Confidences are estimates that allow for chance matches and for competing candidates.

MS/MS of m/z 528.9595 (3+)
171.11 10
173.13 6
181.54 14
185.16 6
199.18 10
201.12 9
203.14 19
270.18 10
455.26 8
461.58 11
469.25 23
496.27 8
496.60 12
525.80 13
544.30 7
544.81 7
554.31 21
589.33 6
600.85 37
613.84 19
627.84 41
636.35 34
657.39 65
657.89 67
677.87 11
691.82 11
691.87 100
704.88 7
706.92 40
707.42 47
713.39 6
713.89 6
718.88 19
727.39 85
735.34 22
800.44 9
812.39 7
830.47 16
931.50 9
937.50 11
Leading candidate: FSRPAQLHIGFQAL (prob. 99%)
Theoretical neutral mass: 1583.8572 Da | Mass error: -0.4 ppm | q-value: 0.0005 | Protein: Ubiquitin-like modifier-activating enzyme 1 (UBA1, P22314) | Protein positions: 323-336
What each peak is: {"171.11": "internal IG", "203.14": "y2", "469.25": "b8^2", "525.80": "b9^2", "554.31": "b10^2", "627.84": "b11^2", "691.87": "b12^2", "718.88": "b13-NH3^2", "727.39": "b13^2", "800.44": "b7", "937.50": "b8"}

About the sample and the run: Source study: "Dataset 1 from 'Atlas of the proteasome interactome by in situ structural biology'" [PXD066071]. The sample was taken from Homo sapiens. Experimental condition: treatment: in situ SDA crosslinking with UV; fraction: SEC fraction 9. Protease used: trypsin. Spectra from Orbitrap Eclipse.